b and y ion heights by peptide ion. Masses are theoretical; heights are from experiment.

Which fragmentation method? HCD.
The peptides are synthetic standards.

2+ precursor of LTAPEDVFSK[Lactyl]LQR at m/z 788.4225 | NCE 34
175.1190 30 y1
215.1390 11 b2
303.1775 11 y2
383.2289 3 b4
416.2616 14 y3
616.3777 9 y4
637.3373 8 b11(2+)
645.8381 40 y10(2+)
681.3566 6 y11(2+)
703.4097 46 y5
850.4781 100 y6
949.5466 42 y7
1064.5735 72 y8
1160.5834 3 b10
1193.6161 44 y9
1273.6675 4 b11
1290.6688 90 y10
1361.7059 21 y11

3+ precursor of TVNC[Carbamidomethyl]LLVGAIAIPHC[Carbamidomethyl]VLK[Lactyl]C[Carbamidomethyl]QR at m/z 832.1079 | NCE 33
175.1190 86 y1
201.1234 100 b2
303.1775 15 y2
315.1663 47 b3

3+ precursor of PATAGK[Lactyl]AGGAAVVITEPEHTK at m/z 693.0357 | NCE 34
147.1128 14 y1
169.0972 13 b2
248.1605 4 y2
270.1448 8 b3
299.6634 3 b6(2+)
306.1610 4 y5(2+)
341.1819 6 b4
363.6927 8 b8(2+)
385.2194 23 y3
392.2034 15 b9(2+)
398.2034 3 b5
421.2061 2 y7(2+)
427.7220 33 b10(2+)
463.2405 19 b11(2+)
477.7482 6 y8(2+)
512.7747 6 b12(2+)
514.2620 6 y4
562.3090 2 b13(2+)
598.3195 15 b6
611.3148 100 y5
669.3566 15 b7
726.3781 2 b8
740.3574 21 y6
783.3995 23 b9
841.4050 89 y7
854.4366 48 b10
925.4738 90 b11
954.4891 77 y8
990.5234 4 y20(2+)
1024.5422 55 b12
1053.5575 57 y9
1123.6106 18 b13
1152.6259 14 y10
1223.6631 7 y11
1294.7002 2 y12
1408.7430 2 y14
1479.7802 3 y15

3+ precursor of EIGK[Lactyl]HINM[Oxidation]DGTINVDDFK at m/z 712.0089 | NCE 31
147.1128 55 y1
243.1339 20 b2
294.1812 100 y2
300.1554 1 b3
312.1554 11 y5(2+)
369.1768 16 y6(2+)
409.2082 39 y3
425.7189 7 y7(2+)
506.2500 20 b8(2+)
524.2351 25 y4
563.7635 9 b9(2+)
623.3035 45 y5
635.7846 4 y11(2+)
637.3304 11 b5
737.3464 98 y6
749.3481 16 y13(2+)
817.8776 5 y14(2+)
850.4305 55 y7
863.4092 5 b15(2+)
864.4574 11 b7
946.4464 17 y16(2+)
951.4782 24 y8
1002.9884 3 y17(2+)
1008.4996 17 y9
1123.5266 8 y10
1183.5413 2 b10
1270.5620 1 y11
1284.5889 6 b11
1384.6050 6 y12
1497.6890 1 y13
1511.7158 2 b13
1634.7479 2 y14

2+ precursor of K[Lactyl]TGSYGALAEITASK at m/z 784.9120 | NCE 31
147.1128 28 y1
234.1448 32 y2
302.1711 78 b2
305.1819 27 y3
359.1925 30 b3
360.2003 5 y7(2+)
369.1768 7 b7(2+)
406.2296 58 y4
425.7189 1 b8(2+)
446.2245 26 b4
461.2375 3 b9(2+)
519.3137 29 y5
525.7587 2 b10(2+)
582.3008 5 b11(2+)
609.2878 11 b5
632.8246 2 b12(2+)
634.3301 2 y13(2+)
648.3563 30 y6
666.3093 3 b6
668.3432 4 b13(2+)
684.8539 1 y14(2+)
711.8592 2 b14(2+)
719.3934 37 y7
737.3464 5 b7
832.4775 35 y8
850.4305 2 b8
903.5146 10 y9
960.5360 100 y10
1050.5103 6 b10
1123.5994 37 y11
1163.5942 1 b11
1210.6313 22 y12
1267.6528 75 y13
1335.6791 1 b13
1368.7006 33 y14

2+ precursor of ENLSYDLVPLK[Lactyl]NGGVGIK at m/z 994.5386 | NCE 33
147.1128 2 y1
244.0928 19 b2
260.1969 1 y2
317.2183 4 y3
357.1768 7 b3
416.2867 3 y4
444.2089 2 b4
473.3082 3 y5
527.8164 2 y10(2+)
530.3297 9 y6
644.3726 14 y7
722.2991 3 b6
835.3832 4 b7
844.4887 10 y8
934.4517 2 b8
957.5728 4 y9
1054.6255 100 y10
1153.6940 14 y11
1266.7780 5 y12
1381.8049 7 y13
1544.8683 3 y14
1631.9003 3 y15

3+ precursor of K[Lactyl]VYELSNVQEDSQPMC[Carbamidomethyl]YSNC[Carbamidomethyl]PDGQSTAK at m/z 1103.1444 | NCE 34
147.1128 20 y1
218.1499 14 y2
300.1918 46 b2
319.1976 15 y3
406.2296 32 y4
463.2551 21 b3
591.3097 53 y6
592.2977 41 b4
705.3818 19 b5
706.3366 13 y7
803.3893 100 y8
906.4567 12 b7
1005.5251 27 b8